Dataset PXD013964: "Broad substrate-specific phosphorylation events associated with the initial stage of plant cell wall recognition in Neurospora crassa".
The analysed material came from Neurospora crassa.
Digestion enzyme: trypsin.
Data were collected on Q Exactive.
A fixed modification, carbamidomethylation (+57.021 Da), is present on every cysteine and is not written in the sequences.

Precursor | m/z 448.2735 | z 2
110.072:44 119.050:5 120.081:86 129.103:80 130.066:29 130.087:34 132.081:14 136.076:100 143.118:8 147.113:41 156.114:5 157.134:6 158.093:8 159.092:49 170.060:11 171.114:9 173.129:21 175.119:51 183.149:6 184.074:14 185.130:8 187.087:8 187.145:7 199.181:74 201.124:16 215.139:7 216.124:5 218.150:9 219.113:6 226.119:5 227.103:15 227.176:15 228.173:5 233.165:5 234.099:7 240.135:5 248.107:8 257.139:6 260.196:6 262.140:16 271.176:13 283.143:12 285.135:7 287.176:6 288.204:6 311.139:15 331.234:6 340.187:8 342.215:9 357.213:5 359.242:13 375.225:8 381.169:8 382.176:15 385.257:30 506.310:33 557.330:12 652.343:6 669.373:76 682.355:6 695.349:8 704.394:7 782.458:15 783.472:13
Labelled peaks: 175.119 = y1; 288.204 = y2; 359.242 = y3; 506.310 = y4; 669.373 = y5; 782.458 = y6; 227.176 = b2; 158.093 = y1-NH3; 271.176 = y2-NH3; 342.215 = y3-NH3; 652.343 = y5-NH3; 199.181 = a2; 157.134 = int AL-CO; 185.130 = int AL; 219.113 = int FA; 283.143 = int YF-CO; 311.139 = int YF; 382.176 = int YFA; 120.081 = imm. F; 136.076 = imm. Y
Best match: LLYFALR
How sure: 0.65
Next best: LLYFAIR (0.30)
Leucine and isoleucine cannot be told apart here.
Observed mass: 894.532 Da